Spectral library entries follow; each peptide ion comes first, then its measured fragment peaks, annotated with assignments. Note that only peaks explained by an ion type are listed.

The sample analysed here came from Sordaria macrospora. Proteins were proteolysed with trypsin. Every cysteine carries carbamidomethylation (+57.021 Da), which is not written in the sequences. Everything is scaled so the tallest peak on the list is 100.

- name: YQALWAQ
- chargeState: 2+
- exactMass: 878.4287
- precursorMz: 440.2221
peak_mz,intensity (%),ion
84.045,22,imm Q-NH3
86.097,10,imm L/I
101.071,14,imm Q
130.050,62,y1-NH3
136.076,28,imm Y
147.076,100,y1
157.134,1,int AL-CO
159.092,27,imm W
185.128,3,int AL
200.103,7,y2-H2O
201.087,16,y2-NH3
218.113,31,y2
230.129,4,int WA-CO
258.124,5,int WA
275.103,4,b2-NH3
292.129,36,b2
300.170,4,int LW
313.187,9,int QAL
346.140,2,b3-NH3
363.166,47,b3
371.209,11,int ALW
404.189,2,y3
442.245,5,int ALWA
448.254,5,a4
459.223,1,b4-NH3
476.252,7,b4
662.326,3,b5
733.367,2,b6
Probability correct: 95%

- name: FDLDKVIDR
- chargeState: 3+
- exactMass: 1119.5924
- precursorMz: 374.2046
peak_mz,intensity (%),ion
84.081,5,imm K-NH3
86.097,12,imm L/I
120.081,100,imm F
158.092,1,y1-NH3
175.119,19,y1
201.123,22,int DL-CO
229.118,7,int DL
235.107,8,a2
244.129,7,int DK
263.102,6,b2
273.119,3,y2-NH3
290.145,7,y2
307.187,3,y5-NH3++
315.699,6,y5++
343.198,2,int DKV
344.145,2,int DLD
364.208,1,y6-H2O++
403.228,31,y3
456.281,2,int LDKV
472.240,1,int DLDK
487.268,13,y8++
502.296,33,y4
630.392,14,y5
727.407,2,y6-H2O
728.391,1,y6-NH3
745.419,20,y6
840.492,2,y7-H2O
858.503,9,y7
Probability correct: 99%

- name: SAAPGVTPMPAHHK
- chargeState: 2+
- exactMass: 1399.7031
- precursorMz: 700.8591
peak_mz,intensity (%),ion
110.072,7,imm H
127.086,1,int PG-CO
129.102,3,y1-H2O
131.082,8,a2
147.112,2,y1
155.082,26,int PG
159.076,25,b2
226.118,2,int APG
230.114,9,b3
254.150,31,int PGV
266.162,4,y2-H2O
275.125,3,int HH
284.172,11,y2
306.156,2,int PAH
325.188,4,int APGV
355.198,22,int PGVT
366.177,5,b5-H2O
384.190,4,b5
409.210,2,y7++
421.232,7,y3
443.213,2,int PAHH
455.260,4,a6
465.246,2,b6-H2O
483.257,6,b6
492.265,1,y4
534.249,7,int PMPAH
556.307,2,a7
566.293,2,b7-H2O
577.301,4,y11-H2O++
583.292,4,int PGVTPM
584.309,2,b7
586.304,20,y11++
589.319,37,y5
621.821,2,y12++
671.306,7,int PMPAHH
720.355,4,y6
817.413,100,y7
900.453,8,y8-H2O
918.464,60,y8
999.527,2,y9-H2O
1017.514,7,y9
1074.549,18,y10
1171.600,25,y11
Probability correct: 99%

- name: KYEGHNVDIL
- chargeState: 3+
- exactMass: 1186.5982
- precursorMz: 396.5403
peak_mz,intensity (%),ion
84.044,2,imm E-H2O
84.081,21,imm K-NH3
86.097,100,imm L/I
87.055,4,imm N
88.040,1,imm D
110.071,4,imm H
132.102,35,y1
136.076,9,imm Y
186.124,2,int NV-CO
195.088,1,int GH
214.119,3,int NV
308.147,3,b5++
324.130,1,int EGH
329.146,2,int NVD
356.656,6,b6-NH3++
375.198,1,y7-H2O++
406.189,1,b7-NH3++
414.703,5,b7++
463.210,3,b8-H2O++
463.703,9,b8-NH3++
466.202,2,int HNVD
487.195,1,int YEGH
598.266,1,b5-NH3
615.287,8,b5
729.323,21,b6
828.406,1,b7
926.407,1,b8-NH3
943.425,54,b8
Probability correct: 98%